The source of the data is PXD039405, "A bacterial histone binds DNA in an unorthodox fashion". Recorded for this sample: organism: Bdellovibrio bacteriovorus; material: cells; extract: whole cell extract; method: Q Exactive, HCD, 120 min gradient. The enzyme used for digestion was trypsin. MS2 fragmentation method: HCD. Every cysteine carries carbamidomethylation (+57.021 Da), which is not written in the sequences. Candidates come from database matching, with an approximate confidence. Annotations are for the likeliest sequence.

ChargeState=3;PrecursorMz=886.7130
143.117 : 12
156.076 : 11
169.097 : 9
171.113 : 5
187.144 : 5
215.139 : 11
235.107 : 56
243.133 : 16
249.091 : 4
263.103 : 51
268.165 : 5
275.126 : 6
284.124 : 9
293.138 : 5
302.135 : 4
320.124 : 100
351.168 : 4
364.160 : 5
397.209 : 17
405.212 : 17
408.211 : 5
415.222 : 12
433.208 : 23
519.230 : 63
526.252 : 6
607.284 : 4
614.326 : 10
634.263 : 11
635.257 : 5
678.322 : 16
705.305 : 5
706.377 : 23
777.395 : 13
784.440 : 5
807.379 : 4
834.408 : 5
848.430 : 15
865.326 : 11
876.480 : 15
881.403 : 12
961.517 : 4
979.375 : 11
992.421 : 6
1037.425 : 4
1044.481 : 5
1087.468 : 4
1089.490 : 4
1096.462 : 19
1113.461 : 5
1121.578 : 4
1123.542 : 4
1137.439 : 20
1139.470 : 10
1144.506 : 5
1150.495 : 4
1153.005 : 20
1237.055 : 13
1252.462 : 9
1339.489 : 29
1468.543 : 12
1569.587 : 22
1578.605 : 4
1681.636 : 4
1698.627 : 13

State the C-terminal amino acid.
Histidine (H).

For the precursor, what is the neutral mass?
First m/z − 1.00728, then × 3: 2657.117 Da.

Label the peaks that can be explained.
156.076 [y1], 293.138 [y2], 519.230 [y4], 634.263 [y5], 705.305 [y6], 865.326 [y7], 979.375 [y8], 1137.439 [y10], 1252.462 [y11], 1339.489 [y12], 1468.543 [y13], 1569.587 [y14], 1698.627 [y15], 1113.461 [y20²⁺], 263.103 [b2], 320.124 [b3], 433.208 [b4], 275.126 [y2-H2O], 235.107 [a2], 405.212 [a4], 143.117 [GI-CO internal], 171.113 [GI internal], 187.144 [TI-CO internal], 215.139 [TI internal], 243.133 [IE internal], 284.124 [ADP internal], 302.135 [EAT internal], 364.160 [PEH internal], 415.222 [IEAT internal]

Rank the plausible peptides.
DFGIIEATIETESDGTNCADPEHH [99%]